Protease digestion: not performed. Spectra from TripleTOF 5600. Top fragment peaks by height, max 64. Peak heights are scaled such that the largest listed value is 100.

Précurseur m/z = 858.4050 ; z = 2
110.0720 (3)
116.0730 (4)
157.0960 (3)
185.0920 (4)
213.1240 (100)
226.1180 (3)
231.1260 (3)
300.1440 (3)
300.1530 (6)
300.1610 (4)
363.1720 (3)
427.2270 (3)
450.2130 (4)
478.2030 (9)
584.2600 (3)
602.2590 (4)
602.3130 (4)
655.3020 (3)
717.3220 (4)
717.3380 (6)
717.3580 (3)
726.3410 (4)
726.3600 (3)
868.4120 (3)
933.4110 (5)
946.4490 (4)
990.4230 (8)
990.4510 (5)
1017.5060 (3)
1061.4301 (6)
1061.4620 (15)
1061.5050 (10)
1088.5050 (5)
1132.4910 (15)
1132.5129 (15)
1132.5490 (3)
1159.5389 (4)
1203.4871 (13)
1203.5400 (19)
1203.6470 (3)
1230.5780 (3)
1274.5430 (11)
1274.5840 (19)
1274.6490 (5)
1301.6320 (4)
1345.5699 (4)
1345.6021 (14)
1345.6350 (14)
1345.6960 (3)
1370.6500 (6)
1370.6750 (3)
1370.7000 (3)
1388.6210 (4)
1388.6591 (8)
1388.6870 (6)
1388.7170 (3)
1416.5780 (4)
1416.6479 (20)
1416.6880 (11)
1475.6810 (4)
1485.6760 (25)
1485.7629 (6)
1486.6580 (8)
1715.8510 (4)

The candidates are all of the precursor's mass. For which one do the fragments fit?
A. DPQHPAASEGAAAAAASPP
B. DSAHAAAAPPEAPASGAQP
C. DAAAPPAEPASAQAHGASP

DPQHPAASEGAAAAAASPP, listed as A.

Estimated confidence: 0.99
Assignments:
imm(H) 110.0720
a2 185.0920
y2 213.1240
int(PQ) 226.1180
y3 300.1530
b4 478.2030
b7 717.3380
b9 933.4110
b10 990.4230
b11 1061.4620
b12 1132.4910
b13 1203.5400
b14 1274.5840
b15 1345.6021
a16 1388.6591
b16 1416.6479
b17-H2O 1485.6760
b17-NH3 1486.6580